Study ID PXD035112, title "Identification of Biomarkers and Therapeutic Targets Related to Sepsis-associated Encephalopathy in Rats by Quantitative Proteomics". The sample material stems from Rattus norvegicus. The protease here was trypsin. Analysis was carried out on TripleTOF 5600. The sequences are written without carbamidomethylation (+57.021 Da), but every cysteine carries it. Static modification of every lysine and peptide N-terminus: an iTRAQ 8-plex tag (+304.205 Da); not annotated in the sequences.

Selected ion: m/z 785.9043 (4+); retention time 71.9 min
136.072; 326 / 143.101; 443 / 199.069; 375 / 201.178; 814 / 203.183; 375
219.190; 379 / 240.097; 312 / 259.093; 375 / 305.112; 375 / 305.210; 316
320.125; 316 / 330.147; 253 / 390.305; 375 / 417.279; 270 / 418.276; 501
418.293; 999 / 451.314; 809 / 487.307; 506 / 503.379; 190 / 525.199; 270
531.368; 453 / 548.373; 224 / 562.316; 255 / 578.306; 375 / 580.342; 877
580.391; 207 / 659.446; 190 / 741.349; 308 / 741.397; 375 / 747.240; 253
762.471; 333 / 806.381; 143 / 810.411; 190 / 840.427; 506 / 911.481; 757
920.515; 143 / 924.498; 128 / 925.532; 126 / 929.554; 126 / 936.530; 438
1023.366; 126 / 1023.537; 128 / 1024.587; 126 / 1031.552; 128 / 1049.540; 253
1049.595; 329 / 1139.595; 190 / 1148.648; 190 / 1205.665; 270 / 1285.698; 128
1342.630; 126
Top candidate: ILQSSSEVGYDAMLGDFVNMVEK
Confidence: 0.90
Mods: only the fixed ones | Elemental formula: C124[13C]14H222N32[15N]2O44S2 | Monoisotopic mass: 3139.6031 Da | Precursor mass error: -4.8 ppm | Matched intensity: 24% | Bonds covered: 8 of 22 | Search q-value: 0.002 | Observed mass: 3139.588 Da | Order not fixed by the main ion series: L2-Q3, S4-E7, Y10-G15, D16-V18, N19-E22
Peak labels: 418.29 [b1]; 451.31 [y1]; 390.31 [a1]; 1049.60 [b7]; 320.13 [int. GDF]; 1205.67 [b9]; 503.38 [a2]; 659.45 [b3]; 1148.65 [b8]; 924.50 [y5]; 1031.55 [b7-18]; 1285.70 [y8]